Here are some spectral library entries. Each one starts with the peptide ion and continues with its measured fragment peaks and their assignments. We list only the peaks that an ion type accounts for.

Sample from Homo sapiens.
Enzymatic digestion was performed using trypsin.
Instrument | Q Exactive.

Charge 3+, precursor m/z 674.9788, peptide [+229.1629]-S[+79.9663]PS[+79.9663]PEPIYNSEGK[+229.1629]
136.075	774	imm(Y)
183.149	744	int PI-CO
199.107	81	int PE-CO
211.144	164	int PI
227.102	118	int PE
230.170	999	intact tag
278.113	105	int YN
324.154	89	int PEP
376.274	513	y1
397.167	410	b1
433.296	860	y2
544.330	67	y3-H2O
562.339	364	y3
563.241	788	b3-H3PO4
649.370	440	y4
745.403	59	y5-H2O
746.387	148	y5-NH3
763.412	214	y5
789.335	433	b5-H3PO4
859.320	68	a5
887.312	259	b5
909.448	106	y6-NH3
926.475	155	y6
999.467	86	b7-H3PO4
Certainty: 0.99

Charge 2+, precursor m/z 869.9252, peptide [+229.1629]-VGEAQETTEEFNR
112.087	83	imm(R-NH3)
120.081	187	imm(F)
158.092	90	y1-NH3
175.119	328	y1
185.092	52	int TT-H2O
187.071	60	int GE
200.103	66	int AQ
203.102	34	int TT
213.087	52	int ET-H2O
230.170	999	intact tag
231.098	47	int ET
258.108	73	int QE
272.135	143	y2-NH3
289.162	34	y2
301.243	259	a1
329.238	172	b1
386.260	100	b2
419.203	61	y3-NH3
436.230	140	y3
487.307	121	a3
515.302	245	b3
558.345	33	a4
565.272	144	y4
586.339	182	b4
686.403	48	a5
694.317	40	y5
714.396	197	b5
795.360	44	y6
815.445	50	a6
843.440	147	b6
896.412	89	y7
926.479	29	b7-H2O
944.487	92	b7
1025.457	30	y8
1045.538	40	b8
1136.486	28	y9-NH3
1153.506	43	y9
1174.581	46	b9
1224.548	73	y10
1303.624	31	b10
1393.592	28	y12-NH3
1410.608	125	y12
Certainty: 0.99

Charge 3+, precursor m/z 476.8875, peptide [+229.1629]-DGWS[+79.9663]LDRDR
112.087	227	imm(R-NH3)
158.092	115	y1-NH3
159.091	357	imm(W)
175.119	999	y1
223.627	521	y3 2+
230.170	242	intact tag
272.135	140	y2-H2O
273.119	145	y2-NH3
290.145	270	y2
337.682	56	y5 2+
345.197	367	b1
372.193	85	y6-H3PO4 2+
374.224	61	a2
402.218	267	b2
428.237	98	y3-H2O
429.217	237	y3-NH3
444.228	612	p-H3PO4 3+
493.743	436	y8-H3PO4 2+
544.247	287	y4-NH3
560.302	115	a3
657.321	128	b4-H3PO4
885.430	83	b6-H3PO4
Certainty: 0.99

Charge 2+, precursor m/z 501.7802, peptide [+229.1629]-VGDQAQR
112.087	168	imm(R-NH3)
158.092	299	y1-NH3
175.119	895	y1
230.170	999	intact tag
286.151	181	y2-NH3
301.113	108	int GDQ
301.243	229	a1
303.177	65	y2
329.238	217	b1
357.188	59	y3-NH3
372.150	108	int GDQA
374.214	100	y3
386.258	159	b2
484.262	137	y4-H2O
485.246	120	y4-NH3
600.275	67	y5-NH3
601.350	122	a4
612.320	75	b4-NH3
617.301	56	y5
629.345	698	b4
672.388	147	a5
674.320	320	y6
700.381	218	b5
Certainty: 0.98

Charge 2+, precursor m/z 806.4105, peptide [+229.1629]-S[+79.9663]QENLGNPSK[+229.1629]
230.170	999	intact tag
376.275	290	y1
397.168	65	b1
427.250	97	b2-H3PO4
463.306	74	y2
542.349	58	y3-H2O
556.291	64	b3-H3PO4
560.359	742	y3
657.373	59	y4-NH3
670.334	98	b4-H3PO4
674.401	97	y4
731.423	244	y5
757.421	238	p-H3PO4 2+
768.311	48	b4
783.417	49	b5-H3PO4
840.440	58	b6-H3PO4
844.511	78	y6
954.480	138	b7-H3PO4
958.551	60	y7
Certainty: 0.99

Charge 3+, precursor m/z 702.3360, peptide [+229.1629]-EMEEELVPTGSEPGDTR
112.086	25	imm(R-NH3)
158.092	54	y1-NH3
171.112	111	int PT-CO
175.118	196	y1
181.097	35	int PT-H2O
199.107	73	int PT
227.101	31	int EP
230.170	325	intact tag
241.081	60	int EE-H2O
259.091	32	int EE
259.139	43	y2-NH3
270.108	61	int PGD
276.166	691	y2
331.217	40	a1
359.212	157	b1
371.154	33	int GSEP
490.252	125	b2
528.239	75	y5-NH3
545.266	299	y5
591.299	59	a3
619.294	293	b3
720.341	117	a4
748.336	486	b4
761.339	39	y7
818.361	154	y8
849.382	272	a5
877.378	999	b5
919.407	130	y9
962.467	90	a6
990.461	240	b6
998.451	43	y10-H2O
1016.460	282	y10
Certainty: 0.99